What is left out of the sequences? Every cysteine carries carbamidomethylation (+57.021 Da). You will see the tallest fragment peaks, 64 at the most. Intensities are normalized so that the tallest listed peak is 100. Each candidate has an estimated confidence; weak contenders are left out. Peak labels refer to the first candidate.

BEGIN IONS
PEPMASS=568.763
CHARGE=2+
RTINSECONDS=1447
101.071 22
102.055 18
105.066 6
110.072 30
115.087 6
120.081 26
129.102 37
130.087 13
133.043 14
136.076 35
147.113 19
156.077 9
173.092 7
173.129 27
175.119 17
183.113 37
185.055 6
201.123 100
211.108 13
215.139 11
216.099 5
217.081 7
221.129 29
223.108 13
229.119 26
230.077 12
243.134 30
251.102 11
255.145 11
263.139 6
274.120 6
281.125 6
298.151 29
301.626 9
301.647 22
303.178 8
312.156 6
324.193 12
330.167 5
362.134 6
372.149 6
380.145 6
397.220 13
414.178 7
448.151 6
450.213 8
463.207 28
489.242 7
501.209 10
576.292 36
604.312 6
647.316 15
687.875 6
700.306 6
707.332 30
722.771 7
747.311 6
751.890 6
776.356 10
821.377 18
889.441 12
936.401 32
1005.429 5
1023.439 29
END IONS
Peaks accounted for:
- 175.119: y1 +R
- 303.178: y3 +AG
- 463.207: y4 +C
- 576.292: y5 +L
- 707.332: y6 +M
- 821.377: y7 +N
- 936.401: y8 +D
- 1023.439: y9 +S
- 201.123: b2 +LS
- 1005.429: y9-H2O
- 183.113: b2-H2O
- 173.129: a2
- 448.151: SDNM internal
- 133.043: C(cam) immonium
What it could be:
- LSDNMLCAGR, probability 0.99
Chemical formula: C44H77N15O16S2
Calculated monoisotopic mass: 1135.5114 Da
Explained intensity: 38%
Bonds covered: 8 of 9
Stretches of unproven order: A8-G9

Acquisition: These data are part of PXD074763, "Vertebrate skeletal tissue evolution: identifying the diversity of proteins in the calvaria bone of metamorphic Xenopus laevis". Sample organism: Xenopus laevis. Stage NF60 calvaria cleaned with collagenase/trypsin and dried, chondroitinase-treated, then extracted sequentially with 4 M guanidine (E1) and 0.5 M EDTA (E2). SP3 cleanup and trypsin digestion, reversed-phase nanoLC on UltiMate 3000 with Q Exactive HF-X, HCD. Sample conditions: material: calvaria bone (frontoparietal); time: stage NF60 (metamorphic tadpole). Proteins were cut into peptides with trypsin. Fragmentation by HCD; spectra measured on Q Exactive HF-X.